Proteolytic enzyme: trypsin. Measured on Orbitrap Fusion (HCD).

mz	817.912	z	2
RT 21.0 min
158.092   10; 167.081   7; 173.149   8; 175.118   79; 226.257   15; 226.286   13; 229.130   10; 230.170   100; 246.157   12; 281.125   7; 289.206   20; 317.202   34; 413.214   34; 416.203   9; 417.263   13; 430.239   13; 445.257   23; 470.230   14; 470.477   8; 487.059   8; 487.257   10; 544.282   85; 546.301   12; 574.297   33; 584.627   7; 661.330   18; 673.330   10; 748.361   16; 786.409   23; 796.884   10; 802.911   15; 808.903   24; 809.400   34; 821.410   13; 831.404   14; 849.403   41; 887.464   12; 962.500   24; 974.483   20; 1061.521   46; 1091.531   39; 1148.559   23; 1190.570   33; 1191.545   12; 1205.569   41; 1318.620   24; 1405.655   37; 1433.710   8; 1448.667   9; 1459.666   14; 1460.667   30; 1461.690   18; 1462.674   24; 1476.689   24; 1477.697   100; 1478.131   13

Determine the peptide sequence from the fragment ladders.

Charge 2+ and m/z 817.912 put the neutral mass of the precursor at 1633.809 Da.

Here is the y series, read from the C-terminus and starting from water plus a proton (19.018):
y1 175.118: +156.100 = R
y2 246.157: +71.039 = A
y4 430.239: +184.082 = a gap (could be P + S, in either order)
y5 487.257: +57.018 = G
y6 544.282: +57.025 = G
y7 673.330: +129.048 = E
y8 786.409: +113.079 = L/I
y9 887.464: +101.055 = T
y10 974.483: +87.019 = S
y11 1061.521: +87.038 = S
y12 1190.570: +129.049 = E
y13 1318.620: +128.050 = Q
Taking the last y ion from MH+ leaves 316.20 = S with the terminal +229.16

b-ion series, N-terminus onward, starting at 1.007 (a proton):
b1 317.202: +316.195 = S with the terminal +229.16
b2 445.257: +128.055 = Q
b3 574.297: +129.040 = E
b4 661.330: +87.033 = S
b5 748.361: +87.031 = S
b6 849.403: +101.042 = T
b7 962.500: +113.097 = L/I
b8 1091.531: +129.031 = E
b9 1148.559: +57.028 = G
b10 1205.569: +57.010 = G

These singly charged ions give only part of the sequence: (tmt)-SQESSTLEGG(184.082 Da)AR. L is written for L/I.

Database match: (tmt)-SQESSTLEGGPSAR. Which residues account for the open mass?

PS weighs 184.085, for the gap of 184.082.
Calculated mass 1633.811 Da; observed 1633.809 Da.

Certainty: 99%
Ions assigned:
cleaved tag: 230.17
y6+: 544.28
y1+: 175.12
y11+: 1061.52
b10+: 1205.57
b6+: 849.40
b8+: 1091.53
b1+: 317.20
precursor-NH3++: 809.40
y4-NH3+: 413.21
y12+: 1190.57
b3+: 574.30
b7+: 962.50
precursor-H2O++: 808.90
y13+: 1318.62
b9+: 1148.56
b2+: 445.26
y8+: 786.41
a1+: 289.21
y10+: 974.48
b4+: 661.33
b5+: 748.36
y5-NH3+: 470.23
b6-H2O+: 831.40
y4+: 430.24
a2+: 417.26
y9+: 887.46
y2+: 246.16
a3+: 546.30
y1-NH3+: 158.09
y2-NH3+: 229.13
y5+: 487.26
y7+: 673.33